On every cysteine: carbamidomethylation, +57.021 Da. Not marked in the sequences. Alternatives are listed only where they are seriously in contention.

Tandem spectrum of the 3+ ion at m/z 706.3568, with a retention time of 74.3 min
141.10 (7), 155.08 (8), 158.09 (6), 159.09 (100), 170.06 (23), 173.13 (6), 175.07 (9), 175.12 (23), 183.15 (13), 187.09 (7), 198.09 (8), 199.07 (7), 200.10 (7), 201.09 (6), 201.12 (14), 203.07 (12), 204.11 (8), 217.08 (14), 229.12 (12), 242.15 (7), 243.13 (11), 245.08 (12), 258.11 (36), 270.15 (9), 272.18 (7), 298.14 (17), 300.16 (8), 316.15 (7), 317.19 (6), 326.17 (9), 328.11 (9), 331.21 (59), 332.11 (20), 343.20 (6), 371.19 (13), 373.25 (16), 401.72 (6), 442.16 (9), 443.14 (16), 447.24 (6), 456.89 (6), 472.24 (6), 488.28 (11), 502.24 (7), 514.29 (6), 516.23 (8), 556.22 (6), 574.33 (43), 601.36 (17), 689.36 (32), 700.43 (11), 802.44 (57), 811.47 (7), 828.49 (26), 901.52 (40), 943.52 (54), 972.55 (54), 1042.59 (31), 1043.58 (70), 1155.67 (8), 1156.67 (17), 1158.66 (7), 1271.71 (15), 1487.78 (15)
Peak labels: 175.12 (y1 +R), 331.21 (y3 +VG), 574.33 (y5 +KD), 689.36 (y6 +D), 802.44 (y7 +I), 401.72 (y7++), 901.52 (y8 +V), 972.55 (y9 +A), 1043.58 (y10 +A), 1156.67 (y11 +L), 1271.71 (y12 +D), 1487.78 (y14 +SE), 203.07 (b2 +DS), 316.15 (b3 +L), 502.24 (b4 +W), 158.09 (y1-NH3), 298.14 (b3-H2O), 175.07 (a2), 173.13 (int(SL-CO)), 199.07 (int(SE-H2O)), 201.12 (int(SL)), 217.08 (int(SE)), 229.12 (int(DL)), 242.15 (int(AAV)), 245.08 (int(ED)), 300.16 (int(DLA)), 332.11 (int(SED)), 343.20 (int(KDV)), 371.19 (int(DLAA)), 472.24 (int(IDKD)), 159.09 (immonium W)
Call: DSLWQSEDLAAVIDKDVGR
Est. probability: 0.99
Modified residues: none; Monoisotopic mass: 2116.0437 Da; Mass error: +2.3 ppm; Intensity explained: 63%; Species: Madurella mycetomatis; Neutral mass: 2116.049 Da; Stretches of unproven order: D1-S2, S6-E7, K15-D16, V17-G18

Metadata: In terms of species, the sample is from Madurella mycetomatis. Sample details: strain: MM55; material: mycelia; treatment: iron limitation; time: 7 days; medium: iron-deplete yeast nitrogen base with glucose and glutamine, pH 6.5; extract: SDS lysate, FASP tryptic digest. Protein digestion was performed with trypsin. Acquired on Q Exactive with HCD.